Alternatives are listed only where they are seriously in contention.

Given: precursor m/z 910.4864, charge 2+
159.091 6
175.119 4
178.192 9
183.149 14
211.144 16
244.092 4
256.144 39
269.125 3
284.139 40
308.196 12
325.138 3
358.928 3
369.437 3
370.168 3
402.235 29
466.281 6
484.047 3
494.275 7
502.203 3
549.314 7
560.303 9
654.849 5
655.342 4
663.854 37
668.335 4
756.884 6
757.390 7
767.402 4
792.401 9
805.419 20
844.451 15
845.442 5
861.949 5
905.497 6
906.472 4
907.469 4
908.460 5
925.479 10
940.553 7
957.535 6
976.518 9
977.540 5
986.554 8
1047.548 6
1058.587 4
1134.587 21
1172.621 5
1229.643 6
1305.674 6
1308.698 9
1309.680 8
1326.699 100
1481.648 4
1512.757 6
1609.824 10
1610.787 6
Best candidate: PLPWPGNTLGQVGTPGTK (99%)
Modifications: none
Chemical formula: C83H130N22O24
Calculated mass: 1818.9628 Da
Explained intensity: 72%
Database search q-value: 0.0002
Precursor neutral mass: 1818.958 Da
Residues the ladder does not order: P1-L2, G10-V12, G13-T14, P15-K18
Peak assignments: 1326.699 y14, 284.139 int PW, 256.144 int PW-CO, 663.854 y14 2+, 402.235 y4, 805.419 y16 2+, 211.144 b2, 844.451 y9, 183.149 a2, 308.196 b3, 1609.824 y16, 560.303 y6, 976.518 b9, 1308.698 y14-H2O, 1309.680 y14-NH3, 494.275 b4, 757.390 y15 2+ 13C, 1229.643 y13, 159.091 immonium W, 756.884 y15 2+, 466.281 a4, 957.535 y10, 1172.621 y12, 654.849 y14-H2O 2+, 655.342 y14-NH3 2+, 1058.587 y11, 269.125 int PGN

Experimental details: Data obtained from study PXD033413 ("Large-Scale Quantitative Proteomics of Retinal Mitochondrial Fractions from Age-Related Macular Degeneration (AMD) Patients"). The sample material stems from Homo sapiens. Experimental condition: material: retinal pigment epithelium, organelle-enriched fraction; clinical group: no AMD (Minnesota Grading System stage 1). Cleavage enzyme: trypsin. Spectra were acquired on Orbitrap Fusion Lumos.